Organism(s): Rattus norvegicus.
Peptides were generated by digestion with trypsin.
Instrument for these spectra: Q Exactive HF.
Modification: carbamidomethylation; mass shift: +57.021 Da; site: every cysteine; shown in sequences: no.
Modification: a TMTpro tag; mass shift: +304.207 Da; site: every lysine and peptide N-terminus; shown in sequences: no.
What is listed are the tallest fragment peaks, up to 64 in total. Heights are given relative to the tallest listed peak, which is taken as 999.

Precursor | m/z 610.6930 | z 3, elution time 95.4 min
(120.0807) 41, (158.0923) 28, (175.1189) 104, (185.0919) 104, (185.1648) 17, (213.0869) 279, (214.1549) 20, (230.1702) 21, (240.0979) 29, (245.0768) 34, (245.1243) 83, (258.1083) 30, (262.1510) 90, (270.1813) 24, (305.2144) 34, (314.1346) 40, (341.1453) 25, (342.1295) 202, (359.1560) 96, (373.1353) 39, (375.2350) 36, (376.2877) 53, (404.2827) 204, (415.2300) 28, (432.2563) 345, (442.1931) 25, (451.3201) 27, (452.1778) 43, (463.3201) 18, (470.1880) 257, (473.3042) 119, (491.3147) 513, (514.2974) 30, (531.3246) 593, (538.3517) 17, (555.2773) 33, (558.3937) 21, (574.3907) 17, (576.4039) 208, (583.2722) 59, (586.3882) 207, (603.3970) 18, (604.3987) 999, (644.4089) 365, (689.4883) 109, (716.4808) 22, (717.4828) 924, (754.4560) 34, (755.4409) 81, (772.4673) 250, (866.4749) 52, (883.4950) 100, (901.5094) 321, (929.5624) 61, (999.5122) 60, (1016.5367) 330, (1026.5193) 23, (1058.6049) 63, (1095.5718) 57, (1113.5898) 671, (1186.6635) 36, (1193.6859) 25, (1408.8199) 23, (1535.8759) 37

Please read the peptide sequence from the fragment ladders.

Precursor: m/z 610.6930; charge: 3+; neutral mass: 1829.057 Da.

With water plus a proton (19.018) as the starting point, the y ladder from the C-terminus reads:
y1 175.1189: +156.1011 = R
y2 262.1510: +87.0321 = S
y3 375.2350: +113.0840 = L/I
y4 432.2563: +57.0213 = G
y5 531.3246: +99.0683 = V
y6 644.4089: +113.0843 = L/I
y7 772.4673: +128.0584 = Q
y8 901.5094: +129.0421 = E
y9 1016.5367: +115.0273 = D
y10 1113.5898: +97.0531 = P
Taking the last y ion from MH+ leaves 716.47 = an unassigned stretch

From the N-terminus, the b series, with one proton (1.007) as its origin:
b1 404.2827: +403.2754 = V with the terminal +304.21
b2 491.3147: +87.0320 = S
b3 604.3987: +113.0840 = L/I
b4 717.4828: +113.0841 = L/I
b6 929.5624: +212.0796 = maybe D + P; order not shown
b7 1058.6049: +129.0425 = E
b8 1186.6635: +128.0586 = Q

The peptide in the match is VSLLPDEQIVGISR, at 1829.058 Da by calculation. The masses do not tell L from I, so that choice is not read from the ladders.

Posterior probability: 99%
Explained peaks: y1 at 175.1189, y2 at 262.1510, y3 at 375.2350, y4 at 432.2563, y5 at 531.3246, y6 at 644.4089, y7 at 772.4673, y8 at 901.5094, y9 at 1016.5367, y10 at 1113.5898, b1 at 404.2827, b2 at 491.3147, b3 at 604.3987, b4 at 717.4828, b6 at 929.5624, b7 at 1058.6049, b8 at 1186.6635, y1-NH3 at 158.0923, y2-NH3 at 245.1243, y4-NH3 at 415.2300, y5-NH3 at 514.2974, y7-H2O at 754.4560, y7-NH3 at 755.4409, y8-H2O at 883.4950, y9-NH3 at 999.5122, y10-H2O at 1095.5718, b2-H2O at 473.3042, b3-H2O at 586.3882, a1 at 376.2877, a2 at 463.3201, a3 at 576.4039, a4 at 689.4883, int PD-CO at 185.0919, int PD at 213.0869, int EQ-H2O at 240.0979, int DE at 245.0768, int EQ at 258.1083, int IVG at 270.1813, int PDE at 342.1295, int DEQ at 373.1353, int PDEQ at 470.1880, int PDEQI at 583.2722, intact tag at 305.2144